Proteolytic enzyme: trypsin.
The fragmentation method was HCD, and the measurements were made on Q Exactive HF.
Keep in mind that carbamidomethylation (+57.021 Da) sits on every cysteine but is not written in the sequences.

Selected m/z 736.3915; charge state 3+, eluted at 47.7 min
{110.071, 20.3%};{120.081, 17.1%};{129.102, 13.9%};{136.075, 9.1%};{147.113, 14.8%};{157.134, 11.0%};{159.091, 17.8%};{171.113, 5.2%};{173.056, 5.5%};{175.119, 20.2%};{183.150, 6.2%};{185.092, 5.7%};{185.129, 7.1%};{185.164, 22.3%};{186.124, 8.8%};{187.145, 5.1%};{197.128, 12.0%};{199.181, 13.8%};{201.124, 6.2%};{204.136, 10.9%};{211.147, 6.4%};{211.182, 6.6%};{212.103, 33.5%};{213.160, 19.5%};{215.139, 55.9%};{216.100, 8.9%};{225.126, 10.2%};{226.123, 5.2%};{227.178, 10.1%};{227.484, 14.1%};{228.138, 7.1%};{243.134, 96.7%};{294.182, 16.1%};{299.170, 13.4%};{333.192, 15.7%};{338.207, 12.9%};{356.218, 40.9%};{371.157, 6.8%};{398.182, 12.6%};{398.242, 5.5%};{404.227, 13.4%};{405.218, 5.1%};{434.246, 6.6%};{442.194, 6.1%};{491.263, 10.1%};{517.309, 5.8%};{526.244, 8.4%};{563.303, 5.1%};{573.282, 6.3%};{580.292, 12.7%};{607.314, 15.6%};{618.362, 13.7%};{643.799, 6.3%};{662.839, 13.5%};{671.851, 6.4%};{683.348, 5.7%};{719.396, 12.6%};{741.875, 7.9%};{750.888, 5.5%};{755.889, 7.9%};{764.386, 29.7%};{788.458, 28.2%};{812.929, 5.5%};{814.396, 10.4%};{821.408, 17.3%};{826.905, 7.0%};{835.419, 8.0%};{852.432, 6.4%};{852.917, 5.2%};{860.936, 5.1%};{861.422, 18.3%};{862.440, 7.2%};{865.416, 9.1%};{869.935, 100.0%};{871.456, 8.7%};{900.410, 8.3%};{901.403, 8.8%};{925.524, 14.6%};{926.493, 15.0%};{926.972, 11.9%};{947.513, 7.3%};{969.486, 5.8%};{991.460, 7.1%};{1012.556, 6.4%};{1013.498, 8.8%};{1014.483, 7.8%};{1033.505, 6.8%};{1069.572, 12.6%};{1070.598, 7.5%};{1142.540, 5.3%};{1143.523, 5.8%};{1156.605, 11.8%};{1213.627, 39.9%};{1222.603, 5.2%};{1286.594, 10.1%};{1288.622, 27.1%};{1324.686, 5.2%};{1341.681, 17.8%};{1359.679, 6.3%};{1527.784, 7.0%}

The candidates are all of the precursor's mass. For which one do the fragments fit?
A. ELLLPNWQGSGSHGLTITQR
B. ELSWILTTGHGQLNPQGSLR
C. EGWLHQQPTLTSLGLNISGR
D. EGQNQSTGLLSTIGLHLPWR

Final answer: A, ELLLPNWQGSGSHGLTITQR. b and y ions matched: 18 for A, 4 for B, 1 for C and 1 for D.

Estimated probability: 0.99
Peaks accounted for: 110.071 [Imm-H], 159.091 [Imm-W], 171.113 [int. GL], 175.119 [y1], 212.103 [int. PN], 215.139 [a2], 225.126 [b2-H2O], 243.134 [b2], 338.207 [b3-H2O], 356.218 [b3], 398.182 [int. PNW], 404.227 [y3], 517.309 [y4], 526.244 [int. PNWQ], 607.314 [y12++], 618.362 [y5], 662.839 [y13-NH3++], 764.386 [y14++], 788.458 [y7], 821.408 [y15++], 860.936 [y16-H2O++], 861.422 [y16-NH3++], 869.935 [y16++], 925.524 [y8], 1012.556 [y9], 1069.572 [y10], 1156.605 [y11], 1213.627 [y12], 1341.681 [y13], 1527.784 [y14]